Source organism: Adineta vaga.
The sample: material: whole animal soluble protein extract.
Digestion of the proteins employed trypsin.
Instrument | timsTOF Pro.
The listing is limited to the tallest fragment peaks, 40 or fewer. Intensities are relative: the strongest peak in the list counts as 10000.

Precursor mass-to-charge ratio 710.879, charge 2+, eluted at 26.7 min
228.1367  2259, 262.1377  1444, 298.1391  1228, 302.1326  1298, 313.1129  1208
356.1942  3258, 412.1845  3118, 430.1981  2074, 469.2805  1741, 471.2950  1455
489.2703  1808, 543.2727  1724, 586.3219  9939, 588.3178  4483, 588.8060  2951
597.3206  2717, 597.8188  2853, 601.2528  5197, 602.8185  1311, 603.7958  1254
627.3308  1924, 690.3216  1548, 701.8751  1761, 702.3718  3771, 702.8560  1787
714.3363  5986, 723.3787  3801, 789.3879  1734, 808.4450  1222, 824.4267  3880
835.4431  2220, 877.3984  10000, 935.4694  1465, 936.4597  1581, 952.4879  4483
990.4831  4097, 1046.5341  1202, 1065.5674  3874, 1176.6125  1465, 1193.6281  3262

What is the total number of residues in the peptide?
12 residues long.

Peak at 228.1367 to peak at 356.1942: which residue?
Peak-to-peak difference 128.0575; matches glutamine (Q), residue mass 128.0586.

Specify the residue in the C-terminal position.
K, that is, lysine.

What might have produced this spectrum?
1) NIQLQTHPNIDK (99%)

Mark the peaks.
262.1377 = y2; 489.2703 = y4; 586.3219 = y5; 723.3787 = y6; 824.4267 = y7; 952.4879 = y8; 1065.5674 = y9; 1193.6281 = y10; 597.3206 = y10^2+; 228.1367 = b2; 356.1942 = b3; 469.2805 = b4; 835.4431 = b7; 1046.5341 = b9; 935.4694 = y8-NH3; 1176.6125 = y10-NH3; 588.3178 = y10-H2O^2+; 588.8060 = y10-NH3^2+; 701.8751 = prec-H2O^2+; 702.3718 = prec-NH3^2+; 597.8188 = y10^2+ isotope

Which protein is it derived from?
Coatomer subunit delta (JYZ213_LOCUS30290, A0A818L6W1, Adineta steineri), residues 335 to 346 (shared; other genes: 5).

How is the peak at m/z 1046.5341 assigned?
Identity of m/z 1046.5341: b9 - the first 9 residues (NIQLQTHPN), charge 1+.